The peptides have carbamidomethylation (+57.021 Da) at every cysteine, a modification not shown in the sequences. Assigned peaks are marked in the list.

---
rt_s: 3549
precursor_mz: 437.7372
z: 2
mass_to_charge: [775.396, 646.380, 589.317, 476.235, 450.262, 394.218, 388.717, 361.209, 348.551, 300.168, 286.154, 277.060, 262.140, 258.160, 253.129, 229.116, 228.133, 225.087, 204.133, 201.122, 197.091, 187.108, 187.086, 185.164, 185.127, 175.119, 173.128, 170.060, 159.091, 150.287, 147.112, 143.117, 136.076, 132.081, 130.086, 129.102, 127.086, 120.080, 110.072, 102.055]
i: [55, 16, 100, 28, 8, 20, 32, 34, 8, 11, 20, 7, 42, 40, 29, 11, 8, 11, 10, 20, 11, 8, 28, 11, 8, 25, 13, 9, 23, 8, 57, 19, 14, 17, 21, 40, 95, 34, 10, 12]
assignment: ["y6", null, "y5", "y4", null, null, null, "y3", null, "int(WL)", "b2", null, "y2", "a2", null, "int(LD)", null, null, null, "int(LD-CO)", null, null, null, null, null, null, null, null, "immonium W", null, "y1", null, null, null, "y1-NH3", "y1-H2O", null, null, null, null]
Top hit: VWLDVDK
Confidence: confident, 99%
Explained intensity: 52%
Bond coverage: 6 of 6
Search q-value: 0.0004
Neutral mass: 873.460 Da

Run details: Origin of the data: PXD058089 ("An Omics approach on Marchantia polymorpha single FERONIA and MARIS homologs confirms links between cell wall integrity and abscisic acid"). The material is from Marchantia polymorpha. Conditions of this sample: run type: fraction series; material: thallus with rhizoids; pooled conditions: Tak-1, Tak-2, Mpfer-1, Mpmri-1; extract: strong cation exchange fractionation; fraction: SCX fraction 6. Digestion was done with trypsin. MS instrument: Q Exactive Plus | fragmentation: HCD.